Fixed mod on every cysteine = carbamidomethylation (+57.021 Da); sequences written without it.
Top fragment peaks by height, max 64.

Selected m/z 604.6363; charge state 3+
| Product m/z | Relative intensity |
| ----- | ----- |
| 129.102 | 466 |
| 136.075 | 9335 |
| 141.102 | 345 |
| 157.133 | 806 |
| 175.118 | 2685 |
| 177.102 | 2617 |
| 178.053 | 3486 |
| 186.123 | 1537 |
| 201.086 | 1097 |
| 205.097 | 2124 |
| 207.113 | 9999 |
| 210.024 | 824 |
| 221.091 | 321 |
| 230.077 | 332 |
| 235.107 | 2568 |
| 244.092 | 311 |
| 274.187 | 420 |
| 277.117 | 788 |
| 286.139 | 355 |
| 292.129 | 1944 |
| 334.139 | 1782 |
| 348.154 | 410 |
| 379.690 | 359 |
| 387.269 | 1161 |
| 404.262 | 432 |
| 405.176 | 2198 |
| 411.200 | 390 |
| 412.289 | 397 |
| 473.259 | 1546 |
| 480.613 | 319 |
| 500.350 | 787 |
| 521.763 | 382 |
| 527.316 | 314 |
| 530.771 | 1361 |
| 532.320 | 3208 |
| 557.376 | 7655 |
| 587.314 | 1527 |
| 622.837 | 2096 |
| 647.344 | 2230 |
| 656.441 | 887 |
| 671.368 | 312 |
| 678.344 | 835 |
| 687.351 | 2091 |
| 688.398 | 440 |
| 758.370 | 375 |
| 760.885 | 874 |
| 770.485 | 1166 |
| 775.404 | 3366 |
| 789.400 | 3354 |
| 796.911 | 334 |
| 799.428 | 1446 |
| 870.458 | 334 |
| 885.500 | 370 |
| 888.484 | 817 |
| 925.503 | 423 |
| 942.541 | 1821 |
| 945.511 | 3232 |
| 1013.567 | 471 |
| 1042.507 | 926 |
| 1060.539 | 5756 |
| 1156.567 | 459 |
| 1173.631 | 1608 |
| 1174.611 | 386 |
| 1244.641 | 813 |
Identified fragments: {"y1 +R": 175.118, "y3 +TK": 404.262, "y5 +GA": 532.320, "y6 +D": 647.344, "y7 +Q": 775.404, "y8 +L": 888.484, "y9 +G": 945.511, "y9++": 473.259, "y10 +D": 1060.539, "y10++": 530.771, "y11 +I": 1173.631, "y11++": 587.314, "y12++ +A": 622.837, "y13++ +E": 687.351, "y14++ +F": 760.885, "y15++ +G": 789.400, "b2 +AY": 235.107, "b3 +G": 292.129, "y7-NH3": 758.370, "y7-NH3++": 379.690, "y10-H2O++": 521.763, "y13-H2O++": 678.344, "a2": 207.113, "int. GF-CO": 177.102, "int. EA": 201.086, "int. GF": 205.097, "int. YG": 221.091, "int. QD": 244.092, "int. FE": 277.117, "int. IDG": 286.139, "int. GFE": 334.139, "int. FEA": 348.154, "int. GFEA": 405.176, "immonium Y": 136.075}
Possible identities:
* AYGFEAIDGLQDGATKR - 0.99
Mods: none; Chemical formula: C79H122N22O27; Calculated mass: 1810.8850 Da; Mass error: +1.2 ppm; Bonds covered: 13 of 16; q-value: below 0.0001; Source protein: Beta-glucosidase (RAM_38915, A0A9R0P4S3); Location: 222-238; Measured neutral mass: 1810.887 Da

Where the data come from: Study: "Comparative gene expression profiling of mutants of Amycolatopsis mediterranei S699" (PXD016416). The sample comes from Amycolatopsis mediterranei S699. Conditions of this sample: material: cells. Enzyme used for proteolysis: trypsin. Spectra from Q Exactive.